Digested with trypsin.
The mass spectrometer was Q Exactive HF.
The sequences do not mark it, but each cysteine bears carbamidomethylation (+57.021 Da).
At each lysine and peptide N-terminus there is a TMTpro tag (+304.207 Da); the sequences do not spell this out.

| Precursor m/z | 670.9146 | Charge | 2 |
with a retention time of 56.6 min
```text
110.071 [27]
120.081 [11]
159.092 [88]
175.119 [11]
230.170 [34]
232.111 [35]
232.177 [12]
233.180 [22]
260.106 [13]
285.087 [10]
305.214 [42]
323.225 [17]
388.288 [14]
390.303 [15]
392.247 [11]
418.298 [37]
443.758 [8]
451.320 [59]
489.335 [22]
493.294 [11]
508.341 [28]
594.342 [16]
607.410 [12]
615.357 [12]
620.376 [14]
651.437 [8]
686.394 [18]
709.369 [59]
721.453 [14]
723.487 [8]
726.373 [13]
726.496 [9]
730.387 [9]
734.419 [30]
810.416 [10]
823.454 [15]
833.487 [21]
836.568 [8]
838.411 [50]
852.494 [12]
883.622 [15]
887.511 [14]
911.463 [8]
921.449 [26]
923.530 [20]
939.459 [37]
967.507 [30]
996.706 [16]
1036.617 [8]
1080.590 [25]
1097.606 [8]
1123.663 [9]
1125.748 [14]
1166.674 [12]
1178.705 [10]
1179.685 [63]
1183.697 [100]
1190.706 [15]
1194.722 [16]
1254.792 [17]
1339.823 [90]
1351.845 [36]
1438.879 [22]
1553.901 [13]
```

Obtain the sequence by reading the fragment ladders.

With m/z 670.9146 and charge 2+, the precursor has a neutral mass of 1339.815 Da.

y fragments, read from the C-terminus, starting with one water and one proton (19.018):
y1 451.320: +432.302 = K(+304.21)
y2 508.341: +57.021 = G
y3 607.410: +99.069 = V
y4 721.453: +114.043 = N
y5 852.494: +131.041 = M
y6 923.530: +71.036 = A
Beyond the last y ion, up to the whole peptide (MH+): 417.29 = L/I with the terminal +304.21

b ladder, starting at 1.007 for a proton, read from the N-terminus:
b1 418.298: +417.291 = L/I with the terminal +304.21
b2 489.335: +71.037 = A
b3 620.376: +131.041 = M
b4 734.419: +114.043 = N
b5 833.487: +99.068 = V
Gap from the last b ion to MH+ - H2O: 489.32 = possibly G + K(+304.21)

Spectrum assigned to LAMNVGK (calc. 1339.814 Da). These steps cannot tell L from I.

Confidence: high
Interpreted peaks:
tag ion: 305.214
a1: 390.303
b1: 418.298
y1: 451.320
b2: 489.335
y2: 508.341
y3: 607.410
b3: 620.376
y4: 721.453
b4: 734.419
b5: 833.487
y5: 852.494
y6: 923.530